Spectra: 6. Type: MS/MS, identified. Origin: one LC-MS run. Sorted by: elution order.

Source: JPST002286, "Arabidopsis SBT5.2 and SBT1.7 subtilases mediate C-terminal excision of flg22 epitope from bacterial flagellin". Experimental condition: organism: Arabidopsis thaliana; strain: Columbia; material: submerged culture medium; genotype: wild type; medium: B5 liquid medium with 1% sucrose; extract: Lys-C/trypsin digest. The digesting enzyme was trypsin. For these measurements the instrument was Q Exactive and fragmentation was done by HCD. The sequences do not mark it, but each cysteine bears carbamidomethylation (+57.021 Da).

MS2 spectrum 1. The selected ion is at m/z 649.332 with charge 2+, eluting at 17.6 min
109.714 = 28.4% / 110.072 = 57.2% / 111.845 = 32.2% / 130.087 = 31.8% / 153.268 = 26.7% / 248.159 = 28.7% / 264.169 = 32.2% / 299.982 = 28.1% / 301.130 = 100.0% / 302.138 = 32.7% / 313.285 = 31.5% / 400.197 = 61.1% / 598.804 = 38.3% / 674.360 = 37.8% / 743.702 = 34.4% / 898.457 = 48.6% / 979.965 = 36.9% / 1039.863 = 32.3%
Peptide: YHVHSPESLTK
Estimated confidence: probable
PTMs: none; Chemical formula: C58H88N16O18; Calculated mass: 1296.6463 Da; Matched intensity: 51%; Observed mass: 1296.649 Da
Fragment matches:
301.130 → b(2)
400.197 → b(3)
110.072 → imm H
898.457 → y(8)
674.360 → y(6)
130.087 → y(1)-NH3
248.159 → y(2)

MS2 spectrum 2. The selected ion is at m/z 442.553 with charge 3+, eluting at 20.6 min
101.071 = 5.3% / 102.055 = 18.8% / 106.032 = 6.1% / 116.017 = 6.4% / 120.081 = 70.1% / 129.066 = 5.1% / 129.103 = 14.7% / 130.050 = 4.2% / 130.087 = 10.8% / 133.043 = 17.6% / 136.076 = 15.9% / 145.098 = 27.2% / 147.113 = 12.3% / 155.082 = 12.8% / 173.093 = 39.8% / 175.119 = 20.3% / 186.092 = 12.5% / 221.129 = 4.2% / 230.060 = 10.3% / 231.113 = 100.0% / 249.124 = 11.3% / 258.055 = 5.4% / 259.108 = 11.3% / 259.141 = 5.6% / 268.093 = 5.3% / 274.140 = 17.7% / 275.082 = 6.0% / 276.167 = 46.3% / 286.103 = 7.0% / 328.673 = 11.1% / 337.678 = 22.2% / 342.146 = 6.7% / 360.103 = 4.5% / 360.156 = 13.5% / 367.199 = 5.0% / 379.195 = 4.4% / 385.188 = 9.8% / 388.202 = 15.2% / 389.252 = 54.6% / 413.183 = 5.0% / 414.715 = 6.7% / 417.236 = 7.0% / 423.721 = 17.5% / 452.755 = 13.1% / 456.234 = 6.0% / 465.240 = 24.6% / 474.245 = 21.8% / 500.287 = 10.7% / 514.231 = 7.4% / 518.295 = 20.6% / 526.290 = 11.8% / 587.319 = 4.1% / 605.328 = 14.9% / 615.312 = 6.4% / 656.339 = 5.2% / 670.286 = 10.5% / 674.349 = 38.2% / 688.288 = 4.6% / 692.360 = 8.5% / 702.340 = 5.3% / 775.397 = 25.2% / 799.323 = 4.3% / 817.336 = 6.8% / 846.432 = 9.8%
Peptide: CNFANRPVGYK
Estimated confidence: confident
PTMs: only the fixed ones; Chemical formula: C58H88N18O16S; Calculated mass: 1324.6346 Da; Matched intensity: 19%; Observed mass: 1324.637 Da
Fragment matches:
120.081 → imm F
133.043 → a(1)
136.076 → imm Y
129.103 → y(1)-H2O
452.755 → y(8)^2+
147.113 → y(1)
526.290 → y(9)^2+
130.087 → y(1)-NH3
417.236 → y(7)^2+
275.082 → b(2)
258.055 → b(2)-NH3
367.199 → y(3)

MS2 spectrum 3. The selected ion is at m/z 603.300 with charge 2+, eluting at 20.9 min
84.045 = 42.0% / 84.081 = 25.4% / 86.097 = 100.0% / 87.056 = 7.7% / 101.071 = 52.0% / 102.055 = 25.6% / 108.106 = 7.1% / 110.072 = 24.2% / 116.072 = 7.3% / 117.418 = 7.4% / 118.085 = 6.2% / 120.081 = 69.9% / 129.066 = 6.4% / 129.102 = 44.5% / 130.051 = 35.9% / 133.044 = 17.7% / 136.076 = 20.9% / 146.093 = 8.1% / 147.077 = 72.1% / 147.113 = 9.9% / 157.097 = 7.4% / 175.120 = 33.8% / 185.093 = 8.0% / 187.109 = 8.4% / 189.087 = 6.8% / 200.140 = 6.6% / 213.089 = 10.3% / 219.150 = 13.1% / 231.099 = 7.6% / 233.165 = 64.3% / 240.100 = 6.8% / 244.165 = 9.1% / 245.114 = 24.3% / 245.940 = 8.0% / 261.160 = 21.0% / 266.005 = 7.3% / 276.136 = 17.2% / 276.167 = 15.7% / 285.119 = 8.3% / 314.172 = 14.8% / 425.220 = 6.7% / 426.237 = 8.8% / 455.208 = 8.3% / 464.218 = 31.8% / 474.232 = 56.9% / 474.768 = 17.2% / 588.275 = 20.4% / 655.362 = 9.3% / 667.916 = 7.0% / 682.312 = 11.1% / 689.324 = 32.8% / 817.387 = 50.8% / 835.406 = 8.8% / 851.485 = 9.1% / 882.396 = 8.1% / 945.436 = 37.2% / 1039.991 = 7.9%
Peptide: LFQQTNPSDR
Estimated confidence: confident
PTMs: none; Chemical formula: C51H80N16O18; Calculated mass: 1204.5836 Da; Matched intensity: 53%; Observed mass: 1204.585 Da
Fragment matches:
86.097 → imm L/I
120.081 → imm F
233.165 → a(2)
474.232 → y(4)
101.071 → imm Q
817.387 → y(7)
84.045 → imm Q-NH3
945.436 → y(8)
175.120 → y(1)
689.324 → y(6)
464.218 → y(8)-H2O^2+
261.160 → b(2)
588.275 → y(5)
276.136 → internal FQ
185.093 → internal PS
87.056 → imm N
157.097 → internal PS-CO

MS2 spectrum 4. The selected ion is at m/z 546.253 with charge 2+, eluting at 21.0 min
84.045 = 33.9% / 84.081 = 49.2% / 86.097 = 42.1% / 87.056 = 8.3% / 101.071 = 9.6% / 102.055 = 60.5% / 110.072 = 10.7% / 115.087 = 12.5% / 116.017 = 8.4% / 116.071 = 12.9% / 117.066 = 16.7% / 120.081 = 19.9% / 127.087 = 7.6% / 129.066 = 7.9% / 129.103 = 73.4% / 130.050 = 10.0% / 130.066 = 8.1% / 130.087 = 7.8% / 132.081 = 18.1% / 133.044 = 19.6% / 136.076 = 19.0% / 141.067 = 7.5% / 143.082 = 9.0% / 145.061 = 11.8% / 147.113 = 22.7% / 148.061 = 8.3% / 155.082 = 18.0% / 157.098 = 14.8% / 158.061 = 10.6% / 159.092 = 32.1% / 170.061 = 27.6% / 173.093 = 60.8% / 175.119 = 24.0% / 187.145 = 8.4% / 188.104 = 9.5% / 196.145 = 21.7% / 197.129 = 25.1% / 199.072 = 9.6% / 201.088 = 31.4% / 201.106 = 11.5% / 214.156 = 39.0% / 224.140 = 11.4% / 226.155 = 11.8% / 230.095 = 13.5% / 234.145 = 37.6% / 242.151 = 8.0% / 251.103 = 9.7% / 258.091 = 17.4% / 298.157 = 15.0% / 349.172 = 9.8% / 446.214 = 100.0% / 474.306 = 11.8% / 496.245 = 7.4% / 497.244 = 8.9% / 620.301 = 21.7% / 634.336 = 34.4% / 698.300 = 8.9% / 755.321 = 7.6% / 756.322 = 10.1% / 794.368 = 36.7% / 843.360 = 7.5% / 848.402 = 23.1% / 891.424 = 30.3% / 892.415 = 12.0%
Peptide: AEPCCSIVR
Estimated confidence: confident
PTMs: only the fixed ones; Chemical formula: C43H74N14O15S2; Calculated mass: 1090.4900 Da; Matched intensity: 37%; Observed mass: 1090.491 Da
Fragment matches:
446.214 → y(7)^2+
173.093 → a(2)
102.055 → imm E
86.097 → imm L/I
794.368 → y(6)
634.336 → y(5)
84.045 → imm E-H2O
201.088 → b(2)
891.424 → y(7)
175.119 → y(1)
133.044 → imm C(cam)
474.306 → y(4)

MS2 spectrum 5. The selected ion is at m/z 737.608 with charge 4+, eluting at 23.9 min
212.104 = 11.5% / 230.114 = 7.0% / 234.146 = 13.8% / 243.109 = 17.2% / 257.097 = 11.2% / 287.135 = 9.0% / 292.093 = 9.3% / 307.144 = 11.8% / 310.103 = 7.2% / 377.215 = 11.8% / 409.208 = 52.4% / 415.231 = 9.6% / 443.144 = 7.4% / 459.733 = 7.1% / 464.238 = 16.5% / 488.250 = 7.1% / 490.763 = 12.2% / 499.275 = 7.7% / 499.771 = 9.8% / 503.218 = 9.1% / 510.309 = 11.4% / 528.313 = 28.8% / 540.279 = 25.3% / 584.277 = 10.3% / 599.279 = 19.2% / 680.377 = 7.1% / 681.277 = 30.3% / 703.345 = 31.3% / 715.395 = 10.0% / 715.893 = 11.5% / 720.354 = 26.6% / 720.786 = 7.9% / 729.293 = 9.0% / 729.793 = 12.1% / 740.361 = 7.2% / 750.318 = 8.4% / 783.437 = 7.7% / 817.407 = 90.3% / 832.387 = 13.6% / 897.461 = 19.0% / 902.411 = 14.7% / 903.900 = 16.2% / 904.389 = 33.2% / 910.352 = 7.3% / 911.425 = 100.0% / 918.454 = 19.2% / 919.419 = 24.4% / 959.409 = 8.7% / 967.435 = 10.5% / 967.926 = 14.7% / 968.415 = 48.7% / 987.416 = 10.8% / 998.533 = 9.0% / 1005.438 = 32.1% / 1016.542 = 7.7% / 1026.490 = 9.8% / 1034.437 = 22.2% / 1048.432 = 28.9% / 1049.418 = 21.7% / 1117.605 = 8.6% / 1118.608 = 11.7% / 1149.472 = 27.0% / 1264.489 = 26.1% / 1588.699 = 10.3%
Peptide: NATKLPGTNTQPMDRTSSETPGAQTESK
Estimated confidence: probable
PTMs: none; Chemical formula: C119H199N37O48S; Calculated mass: 2946.3989 Da; Matched intensity: 39%; Observed mass: 2946.403 Da
Fragment matches:
911.425 → y(17)^2+
817.407 → y(8)
409.208 → y(8)^2+
528.313 → b(5)
720.354 → y(7)
918.454 → y(9)
599.279 → internal PGTNTQ
464.238 → y(4)
902.411 → y(17)-H2O^2+
234.146 → y(2)
490.763 → b(10)-H2O^2+
510.309 → b(5)-H2O
499.771 → b(10)^2+
415.231 → b(4)
998.533 → b(10)
287.135 → b(3)
783.437 → b(8)
459.733 → y(9)^2+
Further peaks fit a co-eluting peptide: NPDDDSEYYTTR, charge 2, m/z 738.30; its peaks: b(2) 212.104, y(3) 377.215, y(4) 540.279, y(5) 703.345, y(6) 832.387, y(7) 919.419, y(9) 1149.472

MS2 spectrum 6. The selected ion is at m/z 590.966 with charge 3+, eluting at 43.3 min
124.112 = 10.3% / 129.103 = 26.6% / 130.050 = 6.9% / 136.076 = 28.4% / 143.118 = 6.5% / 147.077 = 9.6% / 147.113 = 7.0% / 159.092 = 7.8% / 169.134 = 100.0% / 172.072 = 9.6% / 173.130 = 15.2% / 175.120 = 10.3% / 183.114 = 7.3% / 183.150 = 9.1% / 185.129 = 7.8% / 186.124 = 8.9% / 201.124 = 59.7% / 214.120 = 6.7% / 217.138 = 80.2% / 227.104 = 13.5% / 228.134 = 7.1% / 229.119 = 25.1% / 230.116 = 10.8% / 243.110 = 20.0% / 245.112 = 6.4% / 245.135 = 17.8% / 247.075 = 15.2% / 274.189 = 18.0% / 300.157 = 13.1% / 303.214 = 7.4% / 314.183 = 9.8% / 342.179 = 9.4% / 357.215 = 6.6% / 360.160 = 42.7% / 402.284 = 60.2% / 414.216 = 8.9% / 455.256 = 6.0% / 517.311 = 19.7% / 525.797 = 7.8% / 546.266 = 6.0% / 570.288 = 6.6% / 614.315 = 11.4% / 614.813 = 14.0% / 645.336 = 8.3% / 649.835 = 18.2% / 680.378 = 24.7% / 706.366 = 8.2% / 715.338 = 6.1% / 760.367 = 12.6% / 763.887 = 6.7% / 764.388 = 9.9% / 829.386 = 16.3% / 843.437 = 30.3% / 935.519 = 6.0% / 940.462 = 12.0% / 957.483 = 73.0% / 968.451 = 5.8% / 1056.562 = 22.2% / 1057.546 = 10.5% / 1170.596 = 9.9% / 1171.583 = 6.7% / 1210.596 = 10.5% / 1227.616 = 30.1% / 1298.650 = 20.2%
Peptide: IMDIAGNVNYYDVRK
Estimated confidence: confident
PTMs: none; Chemical formula: C78H123N21O24S; Calculated mass: 1769.8771 Da; Matched intensity: 68%; Observed mass: 1769.876 Da
Fragment matches:
217.138 → a(2)
957.483 → y(7)
402.284 → y(3)
201.124 → internal DI-CO
360.160 → b(3)
843.437 → y(6)
1227.616 → y(10)
136.076 → imm Y
129.103 → y(1)-H2O
229.119 → internal DI
680.378 → y(5)
1056.562 → y(8)
1298.650 → y(11)
243.110 → internal AGN
517.311 → y(4)
649.835 → y(11)^2+
245.135 → b(2)
247.075 → internal MD
614.813 → y(10)^2+ isotope
300.157 → internal DIA
940.462 → y(7)-NH3
614.315 → y(10)^2+
1210.596 → y(10)-NH3
1170.596 → y(9)
764.388 → y(13)^2+ isotope
172.072 → internal GN
342.179 → internal AGNV
186.124 → internal NV-CO
706.366 → y(12)^2+
185.129 → internal IA
303.214 → y(2)
147.113 → y(1)
214.120 → internal NV
763.887 → y(13)^2+
715.338 → b(7)